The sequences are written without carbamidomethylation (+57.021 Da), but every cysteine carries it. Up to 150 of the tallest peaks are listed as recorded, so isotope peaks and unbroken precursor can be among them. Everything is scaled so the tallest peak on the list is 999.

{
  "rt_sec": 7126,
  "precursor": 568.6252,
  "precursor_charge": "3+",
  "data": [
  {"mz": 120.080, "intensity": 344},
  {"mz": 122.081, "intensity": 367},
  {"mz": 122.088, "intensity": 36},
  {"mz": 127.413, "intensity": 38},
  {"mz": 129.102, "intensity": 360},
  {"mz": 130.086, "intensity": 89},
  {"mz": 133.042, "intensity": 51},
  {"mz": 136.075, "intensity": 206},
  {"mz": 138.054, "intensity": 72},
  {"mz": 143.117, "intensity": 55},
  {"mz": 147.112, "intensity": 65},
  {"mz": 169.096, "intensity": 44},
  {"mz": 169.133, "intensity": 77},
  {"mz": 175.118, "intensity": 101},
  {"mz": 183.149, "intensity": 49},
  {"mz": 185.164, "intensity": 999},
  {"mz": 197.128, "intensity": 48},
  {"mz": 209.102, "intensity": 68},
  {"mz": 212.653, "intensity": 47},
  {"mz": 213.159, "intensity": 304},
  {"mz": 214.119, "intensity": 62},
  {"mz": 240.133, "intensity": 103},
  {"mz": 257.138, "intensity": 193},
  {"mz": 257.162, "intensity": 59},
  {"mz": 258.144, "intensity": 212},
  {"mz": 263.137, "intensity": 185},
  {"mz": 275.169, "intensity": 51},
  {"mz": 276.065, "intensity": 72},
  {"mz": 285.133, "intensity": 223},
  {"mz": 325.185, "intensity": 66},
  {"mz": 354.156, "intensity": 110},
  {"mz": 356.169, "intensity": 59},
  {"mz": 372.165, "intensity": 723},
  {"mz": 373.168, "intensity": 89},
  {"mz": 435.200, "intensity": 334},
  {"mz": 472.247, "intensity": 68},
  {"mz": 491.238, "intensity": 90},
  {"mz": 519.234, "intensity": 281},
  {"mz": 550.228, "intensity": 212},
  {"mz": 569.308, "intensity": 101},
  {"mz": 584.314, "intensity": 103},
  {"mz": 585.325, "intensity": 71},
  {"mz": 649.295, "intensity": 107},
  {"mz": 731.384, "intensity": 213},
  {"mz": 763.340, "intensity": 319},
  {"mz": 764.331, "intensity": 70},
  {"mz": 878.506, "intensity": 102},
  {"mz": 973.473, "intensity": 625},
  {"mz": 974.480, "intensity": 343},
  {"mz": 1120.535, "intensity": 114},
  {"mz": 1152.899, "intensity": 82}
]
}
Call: LVYAHFPINVNCEK
Match confidence: 99%
Formula: C78H118N20O21S | Calculated monoisotopic mass: 1702.8501 Da | Mass error: +2.1 ppm | Share of listed intensity explained: 75% | Bonds covered: 7 of 13 | Precursor neutral mass: 1702.854 Da
Assignments: 120.08 is imm(F) | 129.10 is y1-H2O | 130.09 is y1-NH3 | 133.04 is imm(C(cam)) | 136.08 is imm(Y) | 147.11 is y1 | 185.16 is a2 | 209.10 is internal AH | 213.16 is b2 | 214.12 is internal NV | 257.14 is internal HF-CO | 258.14 is y2-H2O | 263.14 is internal VY | 285.13 is internal HF | 325.19 is internal PIN | 356.17 is internal AHF | 372.17 is internal YAH | 373.17 is internal YAH 13C | 519.23 is internal YAHF | 550.23 is y4 | 584.31 is b5 | 649.30 is y5 | 731.38 is b6 | 763.34 is y6 | 973.47 is y8 | 974.48 is y8 13C | 1120.54 is y9

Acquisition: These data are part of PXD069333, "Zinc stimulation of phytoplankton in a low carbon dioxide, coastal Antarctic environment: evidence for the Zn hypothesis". The sample: organism: marine phytoplankton community (marine metagenome); material: seawater particulate biomass on GFF filter; setting: coastal Antarctic surface ocean, shipboard incubation. The proteins were cleaved with trypsin. Instrument for these spectra: Orbitrap Fusion.